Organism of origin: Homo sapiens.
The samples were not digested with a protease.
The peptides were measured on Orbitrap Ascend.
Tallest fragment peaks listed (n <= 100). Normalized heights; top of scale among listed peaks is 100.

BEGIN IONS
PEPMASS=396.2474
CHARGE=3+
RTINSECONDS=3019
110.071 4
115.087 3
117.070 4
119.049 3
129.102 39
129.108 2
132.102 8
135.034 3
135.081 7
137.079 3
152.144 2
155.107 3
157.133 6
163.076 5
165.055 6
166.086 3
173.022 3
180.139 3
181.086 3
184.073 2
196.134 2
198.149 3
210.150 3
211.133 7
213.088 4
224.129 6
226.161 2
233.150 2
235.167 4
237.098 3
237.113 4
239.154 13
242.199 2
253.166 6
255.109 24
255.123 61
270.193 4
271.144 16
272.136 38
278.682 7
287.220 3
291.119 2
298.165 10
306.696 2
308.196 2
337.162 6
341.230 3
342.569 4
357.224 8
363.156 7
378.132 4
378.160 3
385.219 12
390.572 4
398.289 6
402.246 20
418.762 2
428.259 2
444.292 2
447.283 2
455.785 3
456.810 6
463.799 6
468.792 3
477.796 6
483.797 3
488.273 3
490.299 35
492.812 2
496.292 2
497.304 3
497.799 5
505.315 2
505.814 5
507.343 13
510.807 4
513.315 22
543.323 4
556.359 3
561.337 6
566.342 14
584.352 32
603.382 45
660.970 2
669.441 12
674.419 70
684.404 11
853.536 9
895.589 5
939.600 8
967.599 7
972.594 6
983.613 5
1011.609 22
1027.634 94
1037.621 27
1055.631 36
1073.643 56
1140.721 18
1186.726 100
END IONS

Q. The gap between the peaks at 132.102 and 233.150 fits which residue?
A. The spacing of 101.048 matches threonine (T), whose residue mass is 101.048.

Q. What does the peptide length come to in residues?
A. 10 residues in total.

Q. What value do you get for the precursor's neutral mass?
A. The calculation (m/z − 1.00728) × 3 returns 1185.720 Da.

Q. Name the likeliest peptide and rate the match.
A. DRLKAIRTTL, probability 0.99

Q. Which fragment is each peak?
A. 1186.726 (precursor); 1027.634 (a9); 674.419 (y6); 603.382 (y5); 272.136 (b2); 1055.631 (b9); 490.299 (y4); 584.352 (b5); 1037.621 (b9-18); 255.109 (b2-17); 513.315 (b4); 566.342 (b5-18); 385.219 (b3); 853.536 (b7); 357.224 (a3); 132.102 (y1); 477.796 (b8(2+)); 398.289 (int. RLK); 390.572 (precursor-17(3+)); 341.230 (int. AIR); 468.792 (b8-18(2+)); 556.359 (a5); 418.762 (b7-17(2+)); 496.292 (b4-17); 233.150 (y2)